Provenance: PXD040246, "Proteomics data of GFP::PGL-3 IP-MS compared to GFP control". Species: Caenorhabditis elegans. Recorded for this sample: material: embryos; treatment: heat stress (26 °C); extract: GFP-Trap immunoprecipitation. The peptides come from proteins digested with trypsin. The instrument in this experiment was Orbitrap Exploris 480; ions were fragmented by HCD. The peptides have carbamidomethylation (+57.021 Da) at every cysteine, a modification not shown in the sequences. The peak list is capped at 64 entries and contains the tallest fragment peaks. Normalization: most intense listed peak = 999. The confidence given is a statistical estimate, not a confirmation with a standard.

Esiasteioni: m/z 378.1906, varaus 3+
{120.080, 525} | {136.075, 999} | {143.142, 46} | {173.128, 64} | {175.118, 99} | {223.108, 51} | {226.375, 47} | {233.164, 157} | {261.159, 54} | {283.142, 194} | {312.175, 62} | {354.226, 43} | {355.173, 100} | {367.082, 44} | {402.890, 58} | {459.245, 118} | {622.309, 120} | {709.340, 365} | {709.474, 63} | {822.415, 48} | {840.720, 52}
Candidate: YFLSYFHR
Confidence: 0.99
Modifications: none
Molecular formula: C57H73N13O12
Calculated mass: 1131.5502 Da
Precursor mass error: -0.2 ppm
Species: Caenorhabditis elegans
Observed mass: 1131.550 Da
Ion assignments: 136.08 (immonium Y); 120.08 (immonium F); 709.34 (y5); 283.14 (a2); 233.16 (FL-CO internal); 622.31 (y4); 459.25 (y3); 355.17 (y5(2+)); 175.12 (y1); 312.18 (y2); 261.16 (FL internal); 822.42 (y6)